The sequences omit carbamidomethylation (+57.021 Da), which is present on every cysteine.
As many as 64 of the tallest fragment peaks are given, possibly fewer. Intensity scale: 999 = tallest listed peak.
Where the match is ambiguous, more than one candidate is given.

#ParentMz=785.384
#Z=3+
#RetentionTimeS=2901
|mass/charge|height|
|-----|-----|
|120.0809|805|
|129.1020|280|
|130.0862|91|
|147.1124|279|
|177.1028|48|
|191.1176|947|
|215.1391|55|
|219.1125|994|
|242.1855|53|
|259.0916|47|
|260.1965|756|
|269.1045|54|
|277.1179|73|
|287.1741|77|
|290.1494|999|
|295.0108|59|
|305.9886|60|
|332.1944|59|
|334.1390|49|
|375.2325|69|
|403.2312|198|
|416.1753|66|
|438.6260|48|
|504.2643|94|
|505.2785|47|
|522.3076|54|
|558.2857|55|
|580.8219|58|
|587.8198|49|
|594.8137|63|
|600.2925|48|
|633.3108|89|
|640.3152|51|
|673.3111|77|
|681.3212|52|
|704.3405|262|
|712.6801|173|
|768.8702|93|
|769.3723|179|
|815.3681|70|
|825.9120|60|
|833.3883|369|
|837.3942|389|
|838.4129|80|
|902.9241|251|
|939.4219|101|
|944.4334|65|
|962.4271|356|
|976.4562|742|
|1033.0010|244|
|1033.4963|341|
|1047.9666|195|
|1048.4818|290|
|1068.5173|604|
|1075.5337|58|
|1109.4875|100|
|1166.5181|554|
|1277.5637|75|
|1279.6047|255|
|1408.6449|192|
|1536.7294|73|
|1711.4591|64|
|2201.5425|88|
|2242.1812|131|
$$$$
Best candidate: AFALFMHKELGFEEAEEDIK, 99%
Share of listed intensity explained: 85%
Bond coverage: 17 of 19
From protein: Uridine phosphorylase 2 (UPP2, O95045)
Precursor neutral mass: 2353.130 Da
Marked peaks:
mz,ion
290.15,b3
219.11,b2
191.12,a2
120.08,Imm-F
260.20,y2
976.46,y16^2
1068.52,y18^2
1166.52,y10
837.39,y14^2
833.39,y7
962.43,y8
1033.50,y17^2+i
129.10,y1-H2O
147.11,y1
704.34,y6
1279.60,y11
902.92,y15^2
1033.00,y17^2
403.23,b4
1047.97,b18^2
1408.64,y12
712.68,y18^3
1109.49,y9
504.26,y4
768.87,y13^2
130.09,y1-NH3
633.31,y5
1536.73,y13
277.12,int FE
815.37,y7-H2O
416.18,int FMH
594.81,b10^2
825.91,b14^2
332.19,int FAL
1075.53,b9
269.10,int MH
242.19,y2-H2O
334.14,int GFE
259.09,int EE

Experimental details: The specimen is from Homo sapiens. Digestion enzyme: trypsin. MS2 fragmentation method: HCD.